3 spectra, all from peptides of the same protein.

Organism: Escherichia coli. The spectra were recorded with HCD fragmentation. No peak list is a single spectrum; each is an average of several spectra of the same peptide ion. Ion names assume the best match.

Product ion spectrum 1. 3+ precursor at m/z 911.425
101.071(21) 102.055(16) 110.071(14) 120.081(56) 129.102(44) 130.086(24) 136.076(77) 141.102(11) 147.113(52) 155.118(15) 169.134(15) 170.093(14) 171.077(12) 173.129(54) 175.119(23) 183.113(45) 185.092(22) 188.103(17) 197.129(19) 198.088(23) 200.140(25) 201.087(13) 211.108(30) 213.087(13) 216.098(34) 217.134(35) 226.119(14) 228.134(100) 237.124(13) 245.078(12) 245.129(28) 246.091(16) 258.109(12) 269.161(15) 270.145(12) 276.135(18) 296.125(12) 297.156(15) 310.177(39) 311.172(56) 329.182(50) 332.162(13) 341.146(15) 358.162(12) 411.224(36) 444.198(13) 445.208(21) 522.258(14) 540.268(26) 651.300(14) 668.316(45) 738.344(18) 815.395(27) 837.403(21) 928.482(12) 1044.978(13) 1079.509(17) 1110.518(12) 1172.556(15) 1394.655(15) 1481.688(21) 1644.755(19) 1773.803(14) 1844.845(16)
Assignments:
228.134	b_2+
136.076	immonium Y
120.081	immonium F
311.172	b_3-H2O+
147.113	y_1+
329.182	b_3+
668.316	y_5+
129.102	y_1-H2O+
310.177	y_2+
411.224	y_3+
217.134	int PF-CO
216.098	int NT
211.108	b_2-NH3+
245.129	int PF
815.395	y_6+
540.268	y_4+
200.140	a_2+
130.086	y_1-NH3+
198.088	int NT-H2O
185.092	int SP
101.071	immonium Q
445.208	int PFAE
1481.688	y_12+
1644.755	y_13+
276.135	int FQ
1079.509	y_8+
188.103	int NT-CO
1844.845	y_15+
102.055	immonium E
1394.655	y_11+
1773.803	y_14+
522.258	y_4-H2O+
651.300	y_5-NH3+
201.087	int AE
332.162	int SPF
1044.978	y_17++
928.482	y_7+
258.109	int QE
Peptide call: INTVESPFAEYSSLDELFQETYK, carrying a sodium ion in place of a proton (+21.982 Da) at an undetermined site, probability 99%

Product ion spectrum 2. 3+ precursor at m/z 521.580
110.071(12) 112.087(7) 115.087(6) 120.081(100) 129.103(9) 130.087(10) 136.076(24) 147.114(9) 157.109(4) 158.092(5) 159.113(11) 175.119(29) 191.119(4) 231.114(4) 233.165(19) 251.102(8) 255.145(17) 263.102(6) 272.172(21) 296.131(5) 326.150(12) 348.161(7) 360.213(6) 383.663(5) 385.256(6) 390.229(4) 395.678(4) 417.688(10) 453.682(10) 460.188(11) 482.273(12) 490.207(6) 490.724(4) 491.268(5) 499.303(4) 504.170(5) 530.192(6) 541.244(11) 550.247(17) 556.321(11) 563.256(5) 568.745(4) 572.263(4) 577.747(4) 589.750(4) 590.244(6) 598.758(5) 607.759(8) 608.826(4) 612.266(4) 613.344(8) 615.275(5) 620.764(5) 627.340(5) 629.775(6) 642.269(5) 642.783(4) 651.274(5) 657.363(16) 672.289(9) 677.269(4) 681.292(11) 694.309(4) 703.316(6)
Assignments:
120.081	immonium F
175.119	y_1+
136.076	immonium Y
272.172	y_2+
233.165	a_2+
255.145	y_2-NH3+
657.363	y_6+
482.273	y_4-NH3+
556.321	y_5+
112.087	immonium R-NH3
263.102	int FD
385.256	y_3+
158.092	y_1-NH3+
157.109	y_1-H2O+
642.783	y_11-H2O++
499.303	y_4+
Peptide call: LFDYLTDTGNLPR, carrying a potassium ion in place of a proton (+37.956 Da) at an undetermined site, probability 99%

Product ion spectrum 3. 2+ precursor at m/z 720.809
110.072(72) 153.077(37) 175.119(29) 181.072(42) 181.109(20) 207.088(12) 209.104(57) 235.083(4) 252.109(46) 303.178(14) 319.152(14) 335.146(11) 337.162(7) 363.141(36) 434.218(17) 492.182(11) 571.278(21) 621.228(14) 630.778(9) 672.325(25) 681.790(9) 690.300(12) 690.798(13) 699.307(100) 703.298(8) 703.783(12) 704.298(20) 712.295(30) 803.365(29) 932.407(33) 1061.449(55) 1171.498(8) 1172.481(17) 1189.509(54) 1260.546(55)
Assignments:
110.072	immonium H
1061.449	y_8+
1260.546	y_10+
1189.509	y_9+
252.109	b_2+
181.072	b_1+
153.077	a_1+
363.141	b_3-NH3+
932.407	y_7+
712.295	precursor-NH3++
175.119	y_1+
803.365	y_6+
672.325	y_5+
571.278	y_4+
434.218	y_3+
1172.481	y_9-NH3+
303.178	y_2+
621.228	b_5-NH3+
492.182	b_4-NH3+
630.778	y_10++
1171.498	y_9-H2O+
Peptide call: (+43.01)-HAQEEMTHMQR, probability 99%

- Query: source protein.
  Bacterial non-heme ferritin (ftnA, P0A998).

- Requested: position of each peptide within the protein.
  HAQEEMTHMQR (46-56), LFDYLTDTGNLPR (57-69), INTVESPFAEYSSLDELFQETYK (70-92).

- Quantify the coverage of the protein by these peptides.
  Sequence coverage is 28% (47 of 165 residues).